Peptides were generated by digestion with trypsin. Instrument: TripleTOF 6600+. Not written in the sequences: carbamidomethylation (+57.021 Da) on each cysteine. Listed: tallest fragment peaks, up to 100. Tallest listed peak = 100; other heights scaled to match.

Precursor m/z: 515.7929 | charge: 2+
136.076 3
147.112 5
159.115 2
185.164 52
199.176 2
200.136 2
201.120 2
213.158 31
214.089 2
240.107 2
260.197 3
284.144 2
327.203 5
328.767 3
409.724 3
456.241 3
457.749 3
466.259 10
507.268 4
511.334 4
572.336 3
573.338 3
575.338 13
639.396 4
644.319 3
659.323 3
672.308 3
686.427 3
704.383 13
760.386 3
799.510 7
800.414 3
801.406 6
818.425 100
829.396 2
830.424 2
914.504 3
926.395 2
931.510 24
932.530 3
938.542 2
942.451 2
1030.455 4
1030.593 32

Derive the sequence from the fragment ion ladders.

The neutral mass of the precursor (m/z 515.7929, 2+) is 1029.571 Da.

y series, C-terminal residue first, counted from water plus a proton (19.018):
y1 147.112: +128.094 = K
y2 260.197: +113.085 = L/I
y? 575.338: +315.141 = a gap (could be E + W, in either order)
y? 704.383: +129.045 = E
y? 818.425: +114.042 = N
y? 931.510: +113.085 = L/I
Mass difference, last y ion to MH+: 99.07 = V

Reading from the N-terminal end, the b series starts at a proton (1.007):
b2 213.158: +212.151 = a gap (could be L/I + V, in either order)
b3 327.203: +114.045 = N
b4 456.241: +129.038 = E

Partial sequence: VLNE<315.141>LK. Each L may be isoleucine.

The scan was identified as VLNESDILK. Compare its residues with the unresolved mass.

Gap 315.141 -> SDI (315.143)
Whole peptide: calculated 1029.571 Da, measured 1029.571.

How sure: high
Fragment ions: y7 818.43, a2 185.16, b2 213.16, y8 931.51, y6 704.38, y5 575.34, y8(2+) 466.26, y7-NH3 801.41, y1 147.11, b3 327.20, y8-NH3(2+) 457.75, y2 260.20, b4 456.24, y7-H2O 800.41